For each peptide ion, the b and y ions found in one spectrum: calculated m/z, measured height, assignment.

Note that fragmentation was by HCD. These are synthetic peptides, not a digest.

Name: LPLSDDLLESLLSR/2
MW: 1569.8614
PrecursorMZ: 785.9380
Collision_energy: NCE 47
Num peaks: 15
175.119 71 y1
211.144 100 b2
262.151 19 y2
324.228 7 b3
375.235 18 y3
488.319 13 y4
575.351 52 y5
641.314 6 b6
704.394 29 y6
817.478 28 y7
930.562 50 y8
1045.589 24 y9
1160.616 12 y10
1247.648 38 y11
1360.732 15 y12

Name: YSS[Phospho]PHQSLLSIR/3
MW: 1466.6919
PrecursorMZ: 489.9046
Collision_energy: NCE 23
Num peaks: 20
175.119 6 y1
244.663 8 y4^2
251.103 28 b2
288.203 16 y2
326.610 11 b5^2
375.235 54 y3
390.639 22 b6^2
408.751 13 y7^2
418.101 15 b3
434.155 8 b7^2
477.280 17 y8^2
488.319 82 y4
525.806 89 y9^2
601.403 17 y5
609.306 68 y10^2
652.213 9 b5
652.822 100 y11^2
688.435 28 y6
816.494 20 y7
980.387 6 b8

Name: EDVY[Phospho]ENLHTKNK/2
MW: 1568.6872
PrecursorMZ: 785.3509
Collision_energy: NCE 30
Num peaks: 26
147.113 46 y1
245.077 56 b2
261.156 69 y2
344.145 20 b3
389.251 31 y3
427.746 3 y7^2
490.298 65 y4
492.267 3 y8^2
587.175 19 b4
613.782 50 y9^2
627.357 85 y5
663.316 100 y10^2
712.298 31 b11^2
716.217 7 b5
720.830 32 y11^2
740.441 27 y6
830.260 14 b6
854.484 39 y7
943.344 11 b7
983.527 39 y8
1080.403 19 b8
1181.451 8 b9
1226.557 38 y9
1309.546 12 b10
1325.625 8 y10
1423.589 6 b11

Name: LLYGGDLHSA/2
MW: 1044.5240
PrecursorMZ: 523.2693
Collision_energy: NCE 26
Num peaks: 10
227.175 39 b2
314.146 8 y3
390.239 2 b3
410.185 17 y8^2
427.230 6 y4
466.727 3 y9^2
599.278 7 y6
656.300 35 y7
819.363 100 y8
932.447 9 y9

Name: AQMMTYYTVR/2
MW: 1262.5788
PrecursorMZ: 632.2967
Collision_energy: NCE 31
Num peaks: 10
175.119 6 y1
200.103 68 b2
274.187 2 y2
331.143 16 b3
375.235 5 y3
538.298 14 y4
701.362 22 y5
802.409 48 y6
933.450 54 y7
1064.490 100 y8

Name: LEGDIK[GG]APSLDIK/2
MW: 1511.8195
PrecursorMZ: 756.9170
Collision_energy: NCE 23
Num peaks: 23
147.113 18 y1
243.134 26 b2
260.197 33 y2
300.155 6 b3
375.224 14 y3
415.182 36 b4
488.308 6 y4
493.287 9 y8^2
528.266 40 b5
549.830 22 y9^2
607.343 8 y10^2
627.322 7 b11^2
635.854 92 y11^2
672.393 100 y6
700.375 64 y12^2
743.430 93 y7
770.404 59 b6
841.441 76 b7
985.568 97 y8
1098.652 25 y9
1253.637 31 b11
1270.700 33 y11
1366.721 11 b12